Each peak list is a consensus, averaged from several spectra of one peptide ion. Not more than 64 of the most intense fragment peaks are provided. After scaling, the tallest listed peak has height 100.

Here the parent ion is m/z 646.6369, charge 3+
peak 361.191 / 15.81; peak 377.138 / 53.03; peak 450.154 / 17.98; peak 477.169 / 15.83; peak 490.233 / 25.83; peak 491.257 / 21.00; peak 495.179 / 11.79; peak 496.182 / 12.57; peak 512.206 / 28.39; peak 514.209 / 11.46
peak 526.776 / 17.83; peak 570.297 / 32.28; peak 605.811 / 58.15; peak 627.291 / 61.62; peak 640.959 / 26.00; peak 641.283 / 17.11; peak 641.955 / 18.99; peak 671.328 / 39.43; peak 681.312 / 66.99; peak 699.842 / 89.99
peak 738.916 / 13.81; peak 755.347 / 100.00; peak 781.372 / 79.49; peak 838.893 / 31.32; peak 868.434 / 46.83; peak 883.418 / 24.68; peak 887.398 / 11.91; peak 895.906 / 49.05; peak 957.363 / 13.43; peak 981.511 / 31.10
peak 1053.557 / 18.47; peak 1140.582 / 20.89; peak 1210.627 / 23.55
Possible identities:
1) FNN[Deamidated]YGMASALIQHEWR (80%)
2) FN[Deamidated]NYGMASALIQHEWR (15%)
These differ only in where the modification sits.
Annotation, taking the likeliest candidate: [(361.191, "y2"), (490.233, "y3"), (627.291, "y4"), (755.347, "y5"), (868.434, "y6"), (981.511, "y7"), (491.257, "y7²⁺"), (526.776, "y8²⁺"), (570.297, "y9²⁺"), (1210.627, "y10"), (605.811, "y10²⁺"), (671.328, "y11²⁺"), (699.842, "y12²⁺"), (781.372, "y13²⁺"), (838.893, "y14²⁺"), (895.906, "y15²⁺"), (377.138, "b3"), (957.363, "b9"), (887.398, "y15-NH3²⁺"), (640.959, "p-NH3³⁺"), (450.154, "internal NN[Deamidated]YG"), (641.283, "p-NH3³⁺ iso1")]

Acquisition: Source organism: Zea mays. Fragmentation used: CID.